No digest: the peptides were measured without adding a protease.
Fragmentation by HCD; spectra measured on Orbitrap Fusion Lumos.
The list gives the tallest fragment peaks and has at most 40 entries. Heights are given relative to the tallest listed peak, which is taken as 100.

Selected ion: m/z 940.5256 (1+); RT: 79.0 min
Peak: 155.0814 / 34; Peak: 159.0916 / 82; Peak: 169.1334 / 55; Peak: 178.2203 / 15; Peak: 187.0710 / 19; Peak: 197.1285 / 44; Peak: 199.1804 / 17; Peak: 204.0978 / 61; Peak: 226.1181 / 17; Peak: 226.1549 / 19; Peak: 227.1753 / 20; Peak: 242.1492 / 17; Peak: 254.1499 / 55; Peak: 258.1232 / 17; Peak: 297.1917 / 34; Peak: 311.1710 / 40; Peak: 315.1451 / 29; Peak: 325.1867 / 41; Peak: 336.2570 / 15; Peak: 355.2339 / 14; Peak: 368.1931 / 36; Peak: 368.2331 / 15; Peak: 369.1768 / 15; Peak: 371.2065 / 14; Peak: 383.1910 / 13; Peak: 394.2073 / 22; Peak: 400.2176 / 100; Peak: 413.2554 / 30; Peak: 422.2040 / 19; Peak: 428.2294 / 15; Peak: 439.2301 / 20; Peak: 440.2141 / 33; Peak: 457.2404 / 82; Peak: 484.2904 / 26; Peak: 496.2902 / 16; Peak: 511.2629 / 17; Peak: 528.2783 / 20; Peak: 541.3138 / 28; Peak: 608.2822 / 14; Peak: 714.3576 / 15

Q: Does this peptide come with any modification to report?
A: Modifications to report: none.

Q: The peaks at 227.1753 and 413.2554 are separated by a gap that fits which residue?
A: The interval measures 186.0801 and matches tryptophan (W), residue mass 186.0793.

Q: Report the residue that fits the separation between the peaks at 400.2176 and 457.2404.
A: The spacing comes out at 57.0228. That corresponds to glycine (G), residue mass 57.0215.

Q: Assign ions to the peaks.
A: 204.0978 -> y2 | 400.2176 -> y4 | 457.2404 -> y5 | 528.2783 -> y6 | 714.3576 -> y7 | 227.1753 -> b2 | 413.2554 -> b3 | 484.2904 -> b4 | 541.3138 -> b5 | 383.1910 -> y4-NH3 | 440.2141 -> y5-NH3 | 199.1804 -> a2 | 155.0814 -> int GP | 169.1334 -> int PV-CO | 197.1285 -> int PV | 226.1181 -> int AGP | 254.1499 -> int GPV | 258.1232 -> int WA | 311.1710 -> int PVN | 315.1451 -> int WAG | 325.1867 -> int AGPV | 368.1931 -> int GPVN | 371.2065 -> int LWA | 428.2294 -> int LWAG | 159.0916 -> imm W

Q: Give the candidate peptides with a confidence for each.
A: LLWAGPVNA
Est. probability: 0.99

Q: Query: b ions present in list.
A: b2, b3, b4 and b5.

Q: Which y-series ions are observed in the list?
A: y2, y4, y5, y6 and y7.

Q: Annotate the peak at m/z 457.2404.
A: You are looking at y5 at m/z 457.2404, which corresponds to the last 5 residues (GPVNA), charge 1+.